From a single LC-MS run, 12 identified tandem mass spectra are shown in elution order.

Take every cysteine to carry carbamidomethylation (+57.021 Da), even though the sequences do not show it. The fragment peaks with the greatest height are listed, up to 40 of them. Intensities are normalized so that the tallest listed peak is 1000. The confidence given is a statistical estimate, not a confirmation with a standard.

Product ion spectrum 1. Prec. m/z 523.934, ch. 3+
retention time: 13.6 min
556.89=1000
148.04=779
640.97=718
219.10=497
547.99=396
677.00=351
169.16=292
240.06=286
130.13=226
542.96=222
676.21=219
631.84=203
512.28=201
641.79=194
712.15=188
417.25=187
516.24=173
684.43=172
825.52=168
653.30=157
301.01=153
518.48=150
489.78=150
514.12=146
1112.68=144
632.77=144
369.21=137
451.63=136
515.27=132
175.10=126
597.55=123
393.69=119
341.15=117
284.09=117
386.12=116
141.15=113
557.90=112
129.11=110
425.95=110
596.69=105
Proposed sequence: TRKAEPAAESAPAAAE - 90%
Molecular formula: C65H108N20O25; Calculated monoisotopic mass: 1568.7794 Da; Share of listed intensity explained: 56%
Peak assignments:
556.89=1000 (b11++)
148.04=779 (y1)
640.97=718 (b13++)
219.10=497 (y2)
547.99=396 (b11-H2O++)
677.00=351 (?)
169.16=292 (?)
240.06=286 (b2-H2O)
130.13=226 (?)
542.96=222 (?)
676.21=219 (b14++)
631.84=203 (b13-H2O++)
512.28=201 (b10-H2O++ or y6-NH3)
641.79=194 (?)
712.15=188 (b15++)
417.25=187 (?)
516.24=173 (?)
684.43=172 (?)
825.52=168 (b8)
653.30=157 (?)
301.01=153 (?)
518.48=150 (?)
489.78=150 (?)
514.12=146 (?)
1112.68=144 (b11)
632.77=144 (?)
369.21=137 (b3-NH3)
451.63=136 (b14+++)
515.27=132 (?)
175.10=126 (?)
597.55=123 (?)
393.69=119 (?)
341.15=117 (?)
284.09=117 (?)
386.12=116 (b3)
141.15=113 (?)
557.90=112 (?)
129.11=110 (?)
425.95=110 (?)
596.69=105 (?)

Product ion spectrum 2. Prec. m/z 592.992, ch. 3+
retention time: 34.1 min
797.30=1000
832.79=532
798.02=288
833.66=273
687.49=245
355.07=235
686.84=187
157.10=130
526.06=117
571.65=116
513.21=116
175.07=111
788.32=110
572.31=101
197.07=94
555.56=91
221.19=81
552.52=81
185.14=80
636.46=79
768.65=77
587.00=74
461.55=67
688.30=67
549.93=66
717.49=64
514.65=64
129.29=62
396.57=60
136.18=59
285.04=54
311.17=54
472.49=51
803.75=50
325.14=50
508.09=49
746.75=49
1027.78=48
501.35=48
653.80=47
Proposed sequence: IAGYTEEEKLQIARR - 99%
Molecular formula: C77H129N23O25; Calculated monoisotopic mass: 1775.9530 Da; Share of listed intensity explained: 51%
Peak assignments:
797.30=1000 (y13++)
832.79=532 (y14++)
798.02=288 (?)
833.66=273 (?)
687.49=245 (?)
355.07=235 (?)
686.84=187 (y11++)
157.10=130 (a2 or y1-H2O)
526.06=117 (?)
571.65=116 (y9++)
513.21=116 (?)
175.07=111 (y1)
788.32=110 (y13-H2O++ or y13-NH3++)
572.31=101 (?)
197.07=94 (?)
555.56=91 (y14+++)
221.19=81 (?)
552.52=81 (?)
185.14=80 (b2)
636.46=79 (y10++)
768.65=77 (y12++)
587.00=74 (prec-H2O+++)
461.55=67 (?)
688.30=67 (?)
549.93=66 (?)
717.49=64 (?)
514.65=64 (?)
129.29=62 (?)
396.57=60 (?)
136.18=59 (Imm-Y)
285.04=54 (?)
311.17=54 (?)
472.49=51 (?)
803.75=50 (?)
325.14=50 (?)
508.09=49 (?)
746.75=49 (?)
1027.78=48 (?)
501.35=48 (?)
653.80=47 (?)

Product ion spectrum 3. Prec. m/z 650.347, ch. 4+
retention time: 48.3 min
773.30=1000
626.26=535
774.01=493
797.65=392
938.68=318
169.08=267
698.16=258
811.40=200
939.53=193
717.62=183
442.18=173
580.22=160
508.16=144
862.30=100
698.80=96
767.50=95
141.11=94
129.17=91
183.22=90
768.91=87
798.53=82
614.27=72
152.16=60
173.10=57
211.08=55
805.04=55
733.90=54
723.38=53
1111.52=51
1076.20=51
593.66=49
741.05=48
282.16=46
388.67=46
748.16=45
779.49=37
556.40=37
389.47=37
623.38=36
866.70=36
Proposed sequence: APLPAGTDPGKGAAPAPDLQEAELRR - 90%
Molecular formula: C112H184N34O37; Calculated monoisotopic mass: 2597.3562 Da; Share of listed intensity explained: 58%
Peak assignments:
773.30=1000 (y6)
626.26=535 (y18+++)
774.01=493 (?)
797.65=392 (y15++)
938.68=318 (y18++)
169.08=267 (b2)
698.16=258 (y12++ or y20+++)
811.40=200 (?)
939.53=193 (?)
717.62=183 (?)
442.18=173 (?)
580.22=160 (a7)
508.16=144 (y8++)
862.30=100 (?)
698.80=96 (?)
767.50=95 (?)
141.11=94 (a2)
129.17=91 (?)
183.22=90 (?)
768.91=87 (y14++)
798.53=82 (?)
614.27=72 (?)
152.16=60 (?)
173.10=57 (?)
211.08=55 (?)
805.04=55 (?)
733.90=54 (?)
723.38=53 (b8)
1111.52=51 (y9-H2O)
1076.20=51 (?)
593.66=49 (?)
741.05=48 (y22+++)
282.16=46 (b3)
388.67=46 (?)
748.16=45 (?)
779.49=37 (?)
556.40=37 (?)
389.47=37 (?)
623.38=36 (?)
866.70=36 (?)

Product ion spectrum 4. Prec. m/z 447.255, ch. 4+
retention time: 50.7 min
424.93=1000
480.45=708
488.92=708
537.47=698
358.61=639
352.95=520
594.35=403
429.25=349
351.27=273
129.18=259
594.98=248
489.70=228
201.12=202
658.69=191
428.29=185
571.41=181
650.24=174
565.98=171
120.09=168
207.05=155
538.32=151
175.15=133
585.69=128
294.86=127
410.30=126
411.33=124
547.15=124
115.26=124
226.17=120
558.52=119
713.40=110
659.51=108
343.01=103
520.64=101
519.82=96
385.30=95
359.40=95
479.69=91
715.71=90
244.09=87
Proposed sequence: IKDIEGGPQFLSGLRR - 99%
Molecular formula: C79H132N24O23; Calculated monoisotopic mass: 1784.9897 Da; Share of listed intensity explained: 50%
Peak assignments:
424.93=1000 (y7++)
480.45=708 (?)
488.92=708 (y8++)
537.47=698 (y9++)
358.61=639 (y9+++)
352.95=520 (?)
594.35=403 (y11++)
429.25=349 (?)
351.27=273 (y6++)
129.18=259 (?)
594.98=248 (?)
489.70=228 (?)
201.12=202 (?)
658.69=191 (?)
428.29=185 (?)
571.41=181 (y5-NH3 or a5)
650.24=174 (?)
565.98=171 (y10++)
120.09=168 (Imm-F)
207.05=155 (?)
538.32=151 (?)
175.15=133 (y1)
585.69=128 (?)
294.86=127 (y5++)
410.30=126 (?)
411.33=124 (?)
547.15=124 (?)
115.26=124 (?)
226.17=120 (?)
558.52=119 (y15+++)
713.40=110 (b7)
659.51=108 (?)
343.01=103 (?)
520.64=101 (?)
519.82=96 (?)
385.30=95 (?)
359.40=95 (?)
479.69=91 (?)
715.71=90 (y13++)
244.09=87 (?)

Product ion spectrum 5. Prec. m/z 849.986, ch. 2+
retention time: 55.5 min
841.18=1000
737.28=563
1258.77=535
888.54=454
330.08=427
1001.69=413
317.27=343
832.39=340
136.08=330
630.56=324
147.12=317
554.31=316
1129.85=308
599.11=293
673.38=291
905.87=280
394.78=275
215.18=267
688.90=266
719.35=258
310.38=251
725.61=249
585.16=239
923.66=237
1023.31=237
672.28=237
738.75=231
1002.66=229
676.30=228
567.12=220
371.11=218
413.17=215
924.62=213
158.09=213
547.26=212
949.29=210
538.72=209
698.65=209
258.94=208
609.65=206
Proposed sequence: ILTLEQIEANKEGIK - 99%
Molecular formula: C75H131N19O25; Calculated monoisotopic mass: 1697.9564 Da; Share of listed intensity explained: 40%
Peak assignments:
841.18=1000 (prec-H2O++)
737.28=563 (y13++)
1258.77=535 (y11)
888.54=454 (y8)
330.08=427 (?)
1001.69=413 (y9)
317.27=343 (y3)
832.39=340 (?)
136.08=330 (?)
630.56=324 (?)
147.12=317 (y1)
554.31=316 (?)
1129.85=308 (y10)
599.11=293 (?)
673.38=291 (?)
905.87=280 (?)
394.78=275 (?)
215.18=267 (?)
688.90=266 (?)
719.35=258 (?)
310.38=251 (b3-H2O)
725.61=249 (?)
585.16=239 (?)
923.66=237 (b8-NH3)
1023.31=237 (?)
672.28=237 (?)
738.75=231 (?)
1002.66=229 (y9 M+1)
676.30=228 (?)
567.12=220 (?)
371.11=218 (?)
413.17=215 (?)
924.62=213 (?)
158.09=213 (?)
547.26=212 (?)
949.29=210 (?)
538.72=209 (?)
698.65=209 (b6)
258.94=208 (?)
609.65=206 (?)

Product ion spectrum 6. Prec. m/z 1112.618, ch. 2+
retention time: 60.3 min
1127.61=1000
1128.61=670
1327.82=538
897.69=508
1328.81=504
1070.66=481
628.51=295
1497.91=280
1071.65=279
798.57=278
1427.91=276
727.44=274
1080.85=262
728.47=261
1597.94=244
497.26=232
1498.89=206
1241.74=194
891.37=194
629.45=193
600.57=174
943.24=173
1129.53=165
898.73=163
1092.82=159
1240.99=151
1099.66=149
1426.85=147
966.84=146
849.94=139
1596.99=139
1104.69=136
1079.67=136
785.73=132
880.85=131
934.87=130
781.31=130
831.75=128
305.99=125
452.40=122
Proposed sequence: GKVTEIVAVSIGPQQAQETLR - 90%
Molecular formula: C96H166N28O32; Calculated monoisotopic mass: 2223.2223 Da; Share of listed intensity explained: 61%
Peak assignments:
1127.61=1000 (y10)
1128.61=670 (y10 M+1)
1327.82=538 (y12)
897.69=508 (b9)
1328.81=504 (y12 M+1)
1070.66=481 (y9)
628.51=295 (b6)
1497.91=280 (y14)
1071.65=279 (y9 M+1)
798.57=278 (b8)
1427.91=276 (?)
727.44=274 (b7)
1080.85=262 (?)
728.47=261 (?)
1597.94=244 (?)
497.26=232 (b5-H2O)
1498.89=206 (y14 M+1)
1241.74=194 (?)
891.37=194 (?)
629.45=193 (?)
600.57=174 (?)
943.24=173 (?)
1129.53=165 (?)
898.73=163 (b9 M+1)
1092.82=159 (?)
1240.99=151 (?)
1099.66=149 (?)
1426.85=147 (y13)
966.84=146 (?)
849.94=139 (?)
1596.99=139 (y15)
1104.69=136 (?)
1079.67=136 (b11-H2O)
785.73=132 (?)
880.85=131 (?)
934.87=130 (?)
781.31=130 (?)
831.75=128 (?)
305.99=125 (?)
452.40=122 (?)

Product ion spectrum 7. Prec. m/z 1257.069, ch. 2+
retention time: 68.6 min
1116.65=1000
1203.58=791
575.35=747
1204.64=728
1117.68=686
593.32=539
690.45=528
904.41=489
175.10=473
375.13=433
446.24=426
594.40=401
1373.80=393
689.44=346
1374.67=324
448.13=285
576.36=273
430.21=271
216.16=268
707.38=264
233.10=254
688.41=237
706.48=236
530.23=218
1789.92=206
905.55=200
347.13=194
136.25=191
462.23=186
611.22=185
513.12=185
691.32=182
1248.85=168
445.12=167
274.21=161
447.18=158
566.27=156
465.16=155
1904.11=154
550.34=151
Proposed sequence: TMNTYLGACQGLSPDDVDEATVR - 99%
Molecular formula: C103H165N29O40S2; Calculated monoisotopic mass: 2512.1210 Da; Share of listed intensity explained: 79%
Peak assignments:
1116.65=1000 (y10)
1203.58=791 (y11)
575.35=747 (y5)
1204.64=728 (y11 M+1)
1117.68=686 (y10 M+1)
593.32=539 (b5-H2O)
690.45=528 (y6)
904.41=489 (y8)
175.10=473 (y1)
375.13=433 (y3)
446.24=426 (y4)
594.40=401 (?)
1373.80=393 (y13)
689.44=346 (?)
1374.67=324 (y13 M+1)
448.13=285 (b4)
576.36=273 (y5 M+1)
430.21=271 (b4-H2O)
216.16=268 (?)
707.38=264 (b6-NH3)
233.10=254 (b2)
688.41=237 (?)
706.48=236 (b6-H2O)
530.23=218 (?)
1789.92=206 (y17)
905.55=200 (y8 M+1)
347.13=194 (b3)
136.25=191 (Imm-Y)
462.23=186 (?)
611.22=185 (b5)
513.12=185 (?)
691.32=182 (y6 M+1)
1248.85=168 (?)
445.12=167 (?)
274.21=161 (y2)
447.18=158 (y4 M+1)
566.27=156 (?)
465.16=155 (?)
1904.11=154 (?)
550.34=151 (?)

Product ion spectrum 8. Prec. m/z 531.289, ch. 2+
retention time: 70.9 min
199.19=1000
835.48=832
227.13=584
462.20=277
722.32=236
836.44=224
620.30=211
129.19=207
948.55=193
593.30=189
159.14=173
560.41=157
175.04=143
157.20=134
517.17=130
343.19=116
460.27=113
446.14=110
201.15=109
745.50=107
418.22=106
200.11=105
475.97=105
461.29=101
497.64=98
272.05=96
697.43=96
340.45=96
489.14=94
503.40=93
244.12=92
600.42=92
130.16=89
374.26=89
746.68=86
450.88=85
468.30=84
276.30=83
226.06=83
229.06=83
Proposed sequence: ILLEMWEK - 99%
Molecular formula: C50H80N10O13S; Calculated monoisotopic mass: 1060.5627 Da; Share of listed intensity explained: 60%
Peak assignments:
199.19=1000 (a2)
835.48=832 (y6)
227.13=584 (b2)
462.20=277 (y3)
722.32=236 (y5)
836.44=224 (y6 M+1)
620.30=211 (?)
129.19=207 (y1-H2O)
948.55=193 (y7)
593.30=189 (y4)
159.14=173 (Imm-W)
560.41=157 (?)
175.04=143 (?)
157.20=134 (?)
517.17=130 (?)
343.19=116 (?)
460.27=113 (?)
446.14=110 (?)
201.15=109 (?)
745.50=107 (?)
418.22=106 (y6++)
200.11=105 (?)
475.97=105 (?)
461.29=101 (?)
497.64=98 (?)
272.05=96 (?)
697.43=96 (?)
340.45=96 (b3)
489.14=94 (?)
503.40=93 (?)
244.12=92 (?)
600.42=92 (b5)
130.16=89 (?)
374.26=89 (?)
746.68=86 (?)
450.88=85 (?)
468.30=84 (?)
276.30=83 (y2)
226.06=83 (?)
229.06=83 (?)

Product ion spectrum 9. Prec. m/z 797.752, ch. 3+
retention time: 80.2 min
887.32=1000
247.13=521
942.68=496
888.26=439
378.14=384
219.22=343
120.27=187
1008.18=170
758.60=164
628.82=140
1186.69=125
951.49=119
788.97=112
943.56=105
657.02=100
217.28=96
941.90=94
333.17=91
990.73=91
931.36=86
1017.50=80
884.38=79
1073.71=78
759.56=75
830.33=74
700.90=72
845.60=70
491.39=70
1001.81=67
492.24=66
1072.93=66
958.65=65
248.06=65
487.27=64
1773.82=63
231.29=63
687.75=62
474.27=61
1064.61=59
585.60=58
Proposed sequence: FVMIQPVLDYNALEPGREATK - 90%
Molecular formula: C108H171N27O32S; Calculated monoisotopic mass: 2390.2304 Da; Share of listed intensity explained: 54%
Peak assignments:
887.32=1000 (y8 or y16++)
247.13=521 (b2)
942.68=496 (?)
888.26=439 (?)
378.14=384 (b3)
219.22=343 (a2)
120.27=187 (Imm-F)
1008.18=170 (?)
758.60=164 (y7)
628.82=140 (y17-NH3+++ or y17-H2O+++)
1186.69=125 (?)
951.49=119 (y17++)
788.97=112 (y14++)
943.56=105 (?)
657.02=100 (?)
217.28=96 (?)
941.90=94 (y17-H2O++)
333.17=91 (?)
990.73=91 (?)
931.36=86 (?)
1017.50=80 (?)
884.38=79 (?)
1073.71=78 (?)
759.56=75 (y7 M+1)
830.33=74 (?)
700.90=72 (?)
845.60=70 (?)
491.39=70 (b4)
1001.81=67 (?)
492.24=66 (?)
1072.93=66 (?)
958.65=65 (?)
248.06=65 (?)
487.27=64 (?)
1773.82=63 (?)
231.29=63 (y2-NH3)
687.75=62 (?)
474.27=61 (b4-NH3)
1064.61=59 (?)
585.60=58 (?)

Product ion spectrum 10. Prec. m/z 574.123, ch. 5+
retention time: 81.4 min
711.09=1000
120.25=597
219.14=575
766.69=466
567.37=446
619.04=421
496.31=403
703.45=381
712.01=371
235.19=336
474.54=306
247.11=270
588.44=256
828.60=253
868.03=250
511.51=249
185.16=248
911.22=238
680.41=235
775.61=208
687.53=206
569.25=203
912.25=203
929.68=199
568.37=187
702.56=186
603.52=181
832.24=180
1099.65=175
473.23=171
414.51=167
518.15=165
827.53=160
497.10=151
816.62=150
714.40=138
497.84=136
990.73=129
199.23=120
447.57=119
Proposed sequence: VFLPHPEILSALEPSHGILIDDGKLR - 99%
Molecular formula: C132H212N34O37; Calculated monoisotopic mass: 2865.5753 Da; Share of listed intensity explained: 56%
Peak assignments:
711.09=1000 (y13++)
120.25=597 (Imm-F)
219.14=575 (a2)
766.69=466 (y14-H2O++)
567.37=446 (b10++)
619.04=421 (y11++)
496.31=403 (?)
703.45=381 (y6)
712.01=371 (?)
235.19=336 (?)
474.54=306 (y13+++)
247.11=270 (b2)
588.44=256 (y5)
828.60=253 (?)
868.03=250 (?)
511.51=249 (?)
185.16=248 (?)
911.22=238 (y17++)
680.41=235 (?)
775.61=208 (y14++)
687.53=206 (?)
569.25=203 (?)
912.25=203 (?)
929.68=199 (y8)
568.37=187 (?)
702.56=186 (?)
603.52=181 (?)
832.24=180 (y15++)
1099.65=175 (y10)
473.23=171 (y4)
414.51=167 (?)
518.15=165 (?)
827.53=160 (?)
497.10=151 (?)
816.62=150 (y7)
714.40=138 (?)
497.84=136 (?)
990.73=129 (?)
199.23=120 (?)
447.57=119 (?)

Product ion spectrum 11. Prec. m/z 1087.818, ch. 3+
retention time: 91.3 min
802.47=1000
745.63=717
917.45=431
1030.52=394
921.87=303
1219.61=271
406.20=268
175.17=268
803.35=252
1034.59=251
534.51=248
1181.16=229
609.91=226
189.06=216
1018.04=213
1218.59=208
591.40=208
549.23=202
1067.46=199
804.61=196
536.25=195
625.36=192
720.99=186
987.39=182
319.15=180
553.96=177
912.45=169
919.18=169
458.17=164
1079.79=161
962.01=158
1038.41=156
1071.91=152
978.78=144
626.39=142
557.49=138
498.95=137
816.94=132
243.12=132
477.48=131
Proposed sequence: SGPPSQASEAGNDLGGDFGDLAGMLDGPGGGASGSR - 90%
Molecular formula: C132H205N41O54S; Calculated monoisotopic mass: 3260.4276 Da; Share of listed intensity explained: 56%
Peak assignments:
802.47=1000 (y10)
745.63=717 (y9)
917.45=431 (y11)
1030.52=394 (y12)
921.87=303 (b20-H2O++)
1219.61=271 (?)
406.20=268 (y4)
175.17=268 (y1)
803.35=252 (y10 M+1)
1034.59=251 (?)
534.51=248 (?)
1181.16=229 (?)
609.91=226 (y14++)
189.06=216 (?)
1018.04=213 (?)
1218.59=208 (y14)
591.40=208 (y7)
549.23=202 (?)
1067.46=199 (?)
804.61=196 (?)
536.25=195 (b6-H2O)
625.36=192 (b7)
720.99=186 (?)
987.39=182 (b21++)
319.15=180 (y3)
553.96=177 (?)
912.45=169 (b10)
919.18=169 (y20++)
458.17=164 (?)
1079.79=161 (?)
962.01=158 (?)
1038.41=156 (?)
1071.91=152 (?)
978.78=144 (?)
626.39=142 (?)
557.49=138 (?)
498.95=137 (?)
816.94=132 (?)
243.12=132 (?)
477.48=131 (?)

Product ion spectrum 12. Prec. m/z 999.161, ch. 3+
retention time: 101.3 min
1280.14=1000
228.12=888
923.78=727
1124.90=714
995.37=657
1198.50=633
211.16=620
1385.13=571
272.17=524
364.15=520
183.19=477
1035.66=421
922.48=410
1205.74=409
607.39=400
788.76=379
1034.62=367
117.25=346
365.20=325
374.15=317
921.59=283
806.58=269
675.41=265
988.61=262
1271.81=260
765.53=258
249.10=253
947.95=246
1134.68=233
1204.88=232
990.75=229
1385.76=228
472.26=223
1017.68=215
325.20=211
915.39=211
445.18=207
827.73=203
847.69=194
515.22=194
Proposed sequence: VQPIYFTNGFVFDSTEQAADIFAMRK - 90%
Molecular formula: C138H203N33O40S; Calculated monoisotopic mass: 2994.4586 Da; Share of listed intensity explained: 31%
Peak assignments:
1280.14=1000 (?)
228.12=888 (b2)
923.78=727 (b16++ or y24+++)
1124.90=714 (y20++)
995.37=657 (?)
1198.50=633 (y21++)
211.16=620 (?)
1385.13=571 (y24++)
272.17=524 (?)
364.15=520 (?)
183.19=477 (?)
1035.66=421 (?)
922.48=410 (?)
1205.74=409 (?)
607.39=400 (?)
788.76=379 (?)
1034.62=367 (?)
117.25=346 (?)
365.20=325 (?)
374.15=317 (?)
921.59=283 (?)
806.58=269 (?)
675.41=265 (?)
988.61=262 (y17++)
1271.81=260 (?)
765.53=258 (y6)
249.10=253 (?)
947.95=246 (?)
1134.68=233 (?)
1204.88=232 (?)
990.75=229 (?)
1385.76=228 (a12)
472.26=223 (?)
1017.68=215 (?)
325.20=211 (b3)
915.39=211 (y16++)
445.18=207 (?)
827.73=203 (?)
847.69=194 (?)
515.22=194 (?)

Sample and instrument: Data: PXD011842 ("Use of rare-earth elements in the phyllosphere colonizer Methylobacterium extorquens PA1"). The sample was sourced from Methylorubrum extorquens PA1. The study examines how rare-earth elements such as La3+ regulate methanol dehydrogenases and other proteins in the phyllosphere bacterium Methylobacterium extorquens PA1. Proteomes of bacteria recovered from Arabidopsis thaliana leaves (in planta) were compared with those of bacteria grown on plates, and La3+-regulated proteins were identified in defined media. Conditions of this sample: strain: PA1; material: bacterial cells. Digestion enzyme: trypsin. The peptide ions were fragmented by HCD; the mass spectrometer was Orbitrap Fusion. Fragment tolerance: 0.5 m/z.